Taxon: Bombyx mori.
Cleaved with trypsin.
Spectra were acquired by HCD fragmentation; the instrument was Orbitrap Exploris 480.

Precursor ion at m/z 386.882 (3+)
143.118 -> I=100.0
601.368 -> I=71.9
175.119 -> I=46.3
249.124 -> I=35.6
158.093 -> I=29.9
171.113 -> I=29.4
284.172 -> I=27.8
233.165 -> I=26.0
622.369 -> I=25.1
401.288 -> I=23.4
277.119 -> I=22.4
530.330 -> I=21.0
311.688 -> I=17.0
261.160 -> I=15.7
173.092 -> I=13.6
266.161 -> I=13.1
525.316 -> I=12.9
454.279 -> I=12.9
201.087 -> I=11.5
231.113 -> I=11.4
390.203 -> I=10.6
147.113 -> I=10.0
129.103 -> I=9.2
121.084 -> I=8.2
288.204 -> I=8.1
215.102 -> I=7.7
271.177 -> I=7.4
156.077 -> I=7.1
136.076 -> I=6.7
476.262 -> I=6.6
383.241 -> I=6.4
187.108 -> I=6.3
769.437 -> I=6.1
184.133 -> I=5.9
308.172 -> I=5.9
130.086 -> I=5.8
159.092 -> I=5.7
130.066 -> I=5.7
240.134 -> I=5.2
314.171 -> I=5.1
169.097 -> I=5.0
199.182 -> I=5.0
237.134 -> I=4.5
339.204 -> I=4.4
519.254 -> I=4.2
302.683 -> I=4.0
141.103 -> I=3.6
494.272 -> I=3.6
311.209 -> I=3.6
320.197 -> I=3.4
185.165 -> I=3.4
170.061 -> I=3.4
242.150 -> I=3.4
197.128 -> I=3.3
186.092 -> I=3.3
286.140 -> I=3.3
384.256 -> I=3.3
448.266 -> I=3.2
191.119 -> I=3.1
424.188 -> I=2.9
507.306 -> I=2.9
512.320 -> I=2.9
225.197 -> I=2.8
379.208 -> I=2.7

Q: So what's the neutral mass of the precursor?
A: Mass (neutral) 1157.624 Da, computed as (m/z − 1.00728) × 3.

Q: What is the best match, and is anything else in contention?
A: LFEFPAAVHK [high, 99%]

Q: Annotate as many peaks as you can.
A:
y1-H2O 129.10
y1-NH3 130.09
y1 147.11
a2 233.17
internal PAA 240.13
internal AAV 242.15
b2 261.16
y2-H2O 266.16
y2 284.17
internal AVH 308.17
y6^2 311.69
internal PAAV 339.20
internal AAVH 379.21
y3 383.24
b3 390.20
internal FEF 424.19
y4 454.28
internal PAAVH 476.26
y5 525.32
y6 622.37
y7 769.44

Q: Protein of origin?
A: Methylosome protein 50 (A0A8R2AGF2), residues 252 to 261.

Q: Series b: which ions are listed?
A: b2 and b3.